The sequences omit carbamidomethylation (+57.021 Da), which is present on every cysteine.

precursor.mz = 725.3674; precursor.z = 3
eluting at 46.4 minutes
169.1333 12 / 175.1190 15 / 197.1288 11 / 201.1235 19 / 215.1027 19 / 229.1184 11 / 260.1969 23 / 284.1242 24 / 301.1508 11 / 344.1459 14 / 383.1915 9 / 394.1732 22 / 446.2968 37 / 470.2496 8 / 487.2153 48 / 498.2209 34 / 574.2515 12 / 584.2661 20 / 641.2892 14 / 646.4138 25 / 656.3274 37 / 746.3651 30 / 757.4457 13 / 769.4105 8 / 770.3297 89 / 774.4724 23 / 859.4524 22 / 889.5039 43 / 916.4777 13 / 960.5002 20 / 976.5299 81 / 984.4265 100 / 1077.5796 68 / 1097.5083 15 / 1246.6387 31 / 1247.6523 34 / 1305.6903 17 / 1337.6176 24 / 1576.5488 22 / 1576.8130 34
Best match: GEKGDPGEVDLTSDQSISVIK, secure, 99%
PTMs: none | Calculated monoisotopic mass: 2173.0750 Da | Error: +2.5 ppm | Matched intensity: 68% | Backbone bonds with an ion: 13 of 20 | Observed mass: 2173.080 Da
Annotated peaks: 984.4265 is b10, 770.3297 is b8, 976.5299 is y9, 1077.5796 is y10, 487.2153 is b5, 889.5039 is y8, 446.2968 is y4, 498.2209 is int(PGEVD), 646.4138 is y6, 284.1242 is b6-NH3^2, 774.4724 is y7, 260.1969 is y2, 584.2661 is b6, 201.1235 is int(SI), 215.1027 is int(VD), 1305.6903 is y12, 1097.5083 is b11, 344.1459 is int(EVD), 641.2892 is b7, 757.4457 is y7-NH3, 229.1184 is int(EV), 301.1508 is int(KGD), 383.1915 is int(PGEV)

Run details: Taxon: Schistosoma mansoni. Sample conditions: material: esophageal fragment; time: adult, 45 days after mouse infection. Digestion was done with trypsin.